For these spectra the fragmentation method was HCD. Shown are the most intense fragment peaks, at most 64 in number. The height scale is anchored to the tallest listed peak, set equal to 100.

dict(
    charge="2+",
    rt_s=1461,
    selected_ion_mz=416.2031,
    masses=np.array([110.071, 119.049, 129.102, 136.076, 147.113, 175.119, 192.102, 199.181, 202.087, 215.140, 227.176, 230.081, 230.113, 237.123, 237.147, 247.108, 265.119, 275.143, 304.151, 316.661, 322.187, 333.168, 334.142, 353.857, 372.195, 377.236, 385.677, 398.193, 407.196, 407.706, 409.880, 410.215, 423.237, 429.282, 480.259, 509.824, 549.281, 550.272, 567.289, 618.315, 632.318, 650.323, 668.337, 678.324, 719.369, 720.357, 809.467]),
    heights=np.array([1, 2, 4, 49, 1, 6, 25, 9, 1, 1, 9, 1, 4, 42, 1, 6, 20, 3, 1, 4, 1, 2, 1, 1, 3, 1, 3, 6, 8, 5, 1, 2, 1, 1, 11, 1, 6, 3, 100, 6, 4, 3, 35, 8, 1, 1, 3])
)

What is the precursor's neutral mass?
That works out to 830.392 Da: (m/z − 1.00728) × 2.

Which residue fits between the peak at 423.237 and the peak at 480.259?
Delta = 57.022; match: glycine (G) (residue mass 57.021).

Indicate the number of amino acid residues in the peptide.
7 residues.

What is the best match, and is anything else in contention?
YTSGTFR
Estimated confidence: 99%

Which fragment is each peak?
{"136.08": "immonium Y", "175.12": "y(1)", "237.12": "a(2)", "247.11": "b(2)-H2O", "265.12": "b(2)", "275.14": "y(5)-H2O++", "322.19": "y(2)", "334.14": "b(3)-H2O", "407.20": "precursor-H2O++", "423.24": "y(3)", "480.26": "y(4)", "549.28": "y(5)-H2O", "567.29": "y(5)", "650.32": "y(6)-H2O", "668.34": "y(6)"}

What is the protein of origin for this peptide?
DNA replication licensing factor MCM3 (MCM3, P25205), residues 251 to 257.